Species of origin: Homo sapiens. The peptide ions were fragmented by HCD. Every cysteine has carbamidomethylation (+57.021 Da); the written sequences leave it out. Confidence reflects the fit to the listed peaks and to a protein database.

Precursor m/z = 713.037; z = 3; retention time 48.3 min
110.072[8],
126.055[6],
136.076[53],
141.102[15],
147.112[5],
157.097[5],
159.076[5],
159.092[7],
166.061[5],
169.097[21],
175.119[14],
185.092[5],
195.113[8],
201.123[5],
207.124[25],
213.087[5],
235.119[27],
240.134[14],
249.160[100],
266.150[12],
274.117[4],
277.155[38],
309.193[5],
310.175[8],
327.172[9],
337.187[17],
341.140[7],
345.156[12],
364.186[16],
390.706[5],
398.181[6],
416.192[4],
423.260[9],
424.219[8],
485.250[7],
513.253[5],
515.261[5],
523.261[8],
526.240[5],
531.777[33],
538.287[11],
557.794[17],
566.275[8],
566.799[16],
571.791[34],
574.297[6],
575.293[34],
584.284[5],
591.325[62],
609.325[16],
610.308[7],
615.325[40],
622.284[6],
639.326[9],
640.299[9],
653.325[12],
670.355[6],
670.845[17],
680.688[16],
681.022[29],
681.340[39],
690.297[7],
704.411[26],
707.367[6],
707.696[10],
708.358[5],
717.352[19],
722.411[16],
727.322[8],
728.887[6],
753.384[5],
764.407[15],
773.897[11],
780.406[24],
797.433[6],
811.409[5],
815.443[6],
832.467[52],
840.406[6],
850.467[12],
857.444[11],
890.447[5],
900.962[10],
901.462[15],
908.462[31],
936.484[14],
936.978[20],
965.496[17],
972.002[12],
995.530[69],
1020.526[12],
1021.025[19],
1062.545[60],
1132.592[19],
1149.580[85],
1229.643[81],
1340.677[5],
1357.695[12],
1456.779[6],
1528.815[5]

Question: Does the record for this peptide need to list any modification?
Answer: None to report.

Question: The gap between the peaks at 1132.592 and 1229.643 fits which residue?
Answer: The residue mass of proline (P) is 97.053, which matches the gap of 97.051.

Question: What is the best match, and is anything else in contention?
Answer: PPAASWAVQPHYQLPTAFR - 99%

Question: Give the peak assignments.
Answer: [(110.072, "immonium H"), (136.076, "immonium Y"), (141.102, "internal PA-CO"), (159.076, "internal AS"), (159.092, "immonium W"), (169.097, "internal PA"), (175.119, "y_1"), (195.113, "b_2"), (207.124, "internal PH-CO"), (235.119, "internal PH"), (240.134, "internal PAA"), (266.150, "b_3"), (274.117, "internal SW"), (309.193, "a_4"), (337.187, "b_4"), (345.156, "internal ASW"), (398.181, "internal PHY"), (416.192, "internal AASW"), (424.219, "b_5"), (485.250, "internal WAVQ"), (526.240, "internal QPHY"), (557.794, "y_9-H2O^2"), (566.799, "y_9^2"), (571.791, "b_11^2"), (574.297, "y_5-NH3"), (584.284, "internal PAASWA"), (591.325, "y_5"), (615.325, "y_10^2"), (639.326, "internal PHYQL"), (653.325, "b_12^2"), (670.355, "y_11-H2O^2"), (670.845, "y_11-NH3^2"), (680.688, "y_18^3"), (681.022, "y_18^3+i"), (681.340, "b_7"), (704.411, "y_6"), (707.367, "precursor-NH3^3"), (707.696, "precursor-NH3^3+i"), (717.352, "b_13^2"), (728.887, "y_12^2"), (764.407, "y_13^2"), (773.897, "b_14^2"), (780.406, "b_8"), (815.443, "y_7-NH3"), (832.467, "y_7"), (857.444, "y_14^2"), (890.447, "b_9-H2O"), (900.962, "y_15^2"), (901.462, "y_15^2+i"), (908.462, "b_9"), (936.484, "y_16^2"), (936.978, "y_16^2+i"), (972.002, "y_17^2"), (995.530, "y_8"), (1020.526, "y_18^2"), (1021.025, "y_18^2+i"), (1132.592, "y_9"), (1229.643, "y_10"), (1340.677, "y_11-NH3"), (1357.695, "y_11"), (1456.779, "y_12")]